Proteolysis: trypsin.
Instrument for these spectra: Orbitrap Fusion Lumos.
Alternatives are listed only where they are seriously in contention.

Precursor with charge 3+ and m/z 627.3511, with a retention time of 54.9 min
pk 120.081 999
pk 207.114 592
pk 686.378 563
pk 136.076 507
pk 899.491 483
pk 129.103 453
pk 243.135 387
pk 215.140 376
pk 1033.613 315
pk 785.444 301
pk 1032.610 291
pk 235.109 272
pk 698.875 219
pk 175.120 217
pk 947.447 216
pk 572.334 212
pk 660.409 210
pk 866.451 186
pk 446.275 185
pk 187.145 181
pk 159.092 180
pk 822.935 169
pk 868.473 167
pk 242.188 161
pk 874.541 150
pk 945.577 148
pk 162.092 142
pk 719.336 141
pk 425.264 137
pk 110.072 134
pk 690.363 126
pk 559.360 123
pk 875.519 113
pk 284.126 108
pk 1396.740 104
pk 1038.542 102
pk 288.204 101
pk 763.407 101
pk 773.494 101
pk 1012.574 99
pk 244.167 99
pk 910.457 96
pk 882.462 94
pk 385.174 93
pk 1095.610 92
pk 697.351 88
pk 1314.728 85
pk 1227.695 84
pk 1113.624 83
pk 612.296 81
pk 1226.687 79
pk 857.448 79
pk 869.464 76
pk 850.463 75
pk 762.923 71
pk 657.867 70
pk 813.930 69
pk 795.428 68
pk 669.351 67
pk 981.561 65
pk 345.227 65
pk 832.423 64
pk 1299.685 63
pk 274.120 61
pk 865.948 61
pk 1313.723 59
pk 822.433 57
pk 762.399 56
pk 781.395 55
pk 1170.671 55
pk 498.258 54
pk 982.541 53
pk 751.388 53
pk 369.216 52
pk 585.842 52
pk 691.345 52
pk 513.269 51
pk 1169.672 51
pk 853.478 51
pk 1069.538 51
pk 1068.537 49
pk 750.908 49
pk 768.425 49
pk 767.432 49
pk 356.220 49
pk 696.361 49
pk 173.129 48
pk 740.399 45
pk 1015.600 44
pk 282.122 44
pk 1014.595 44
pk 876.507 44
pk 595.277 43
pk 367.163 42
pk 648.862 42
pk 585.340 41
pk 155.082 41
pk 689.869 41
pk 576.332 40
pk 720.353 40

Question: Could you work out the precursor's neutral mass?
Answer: 1879.031 Da [(m/z − 1.00728) × 3].

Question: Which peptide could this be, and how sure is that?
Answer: LELKPGETLNVNFHLR
Estimated probability: 0.99
Not ruled out: none

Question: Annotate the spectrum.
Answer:
120.08 imm. F
686.38 y5
899.49 y7
243.14 b2
215.14 a2
785.44 y6
698.88 y12++
175.12 y1
572.33 y4
242.19 internal-LK
425.26 y3
110.07 imm. H
690.36 y12-NH3++
284.13 internal-PGE
1396.74 y12
288.20 y2
1012.57 y8
882.46 y7-NH3
385.17 internal-PGET
1095.61 b10
1113.62 y9
850.46 b8-H2O
762.92 y13++
669.35 y5-NH3
981.56 b9
1299.69 y11
498.26 internal-PGETL
853.48 b15++
768.43 y6-NH3
767.43 b7
356.22 b3
155.08 internal-PG
689.87 y12-H2O++